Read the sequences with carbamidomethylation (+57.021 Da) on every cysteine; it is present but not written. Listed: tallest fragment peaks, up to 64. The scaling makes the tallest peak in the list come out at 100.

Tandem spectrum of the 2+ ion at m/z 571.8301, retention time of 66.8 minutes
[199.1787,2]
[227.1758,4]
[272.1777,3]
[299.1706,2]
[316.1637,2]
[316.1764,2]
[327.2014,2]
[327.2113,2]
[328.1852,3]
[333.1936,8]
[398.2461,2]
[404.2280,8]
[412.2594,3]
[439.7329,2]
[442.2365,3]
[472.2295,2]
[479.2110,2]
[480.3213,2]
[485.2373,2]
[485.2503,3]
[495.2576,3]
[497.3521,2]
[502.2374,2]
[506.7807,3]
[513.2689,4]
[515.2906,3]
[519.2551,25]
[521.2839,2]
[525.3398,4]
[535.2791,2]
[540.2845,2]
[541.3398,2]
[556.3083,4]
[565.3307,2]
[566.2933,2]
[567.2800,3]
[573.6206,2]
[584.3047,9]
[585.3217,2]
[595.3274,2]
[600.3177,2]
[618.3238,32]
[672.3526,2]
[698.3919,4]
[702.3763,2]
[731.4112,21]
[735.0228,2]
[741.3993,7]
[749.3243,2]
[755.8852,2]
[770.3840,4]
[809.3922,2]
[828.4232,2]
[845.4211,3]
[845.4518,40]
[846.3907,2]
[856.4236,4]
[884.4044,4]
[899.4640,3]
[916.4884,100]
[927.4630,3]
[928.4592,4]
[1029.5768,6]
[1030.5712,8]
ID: LIANIVDAWK 99%
Mods: none
Molecular formula: C54H87N13O14
Intensity explained: 70%
Backbone bonds with an ion: 8 of 9
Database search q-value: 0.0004
Residues the ladder does not order: W9-K10
Fragment matches: y2 = 333.1936, y3 = 404.2280, y4 = 519.2551, y5 = 618.3238, y6 = 731.4112, y7 = 845.4518, y8 = 916.4884, y9 = 1029.5768, y9^2+ = 515.2906, b2 = 227.1758, b4 = 412.2594, b5 = 525.3398, y2-NH3 = 316.1637, y4-NH3 = 502.2374, y5-H2O = 600.3177, y7-NH3 = 828.4232, y8-NH3 = 899.4640, y9-NH3^2+ = 506.7807, a2 = 199.1787, internal IAN = 299.1706, internal NIV = 327.2014, internal IVD = 328.1852

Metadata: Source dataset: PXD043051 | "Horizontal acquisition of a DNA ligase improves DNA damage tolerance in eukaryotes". Sample: Adineta vaga. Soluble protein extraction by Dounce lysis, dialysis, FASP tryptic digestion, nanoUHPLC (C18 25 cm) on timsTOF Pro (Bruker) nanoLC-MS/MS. Digestion of the proteins employed trypsin. Acquisition was done on timsTOF Pro.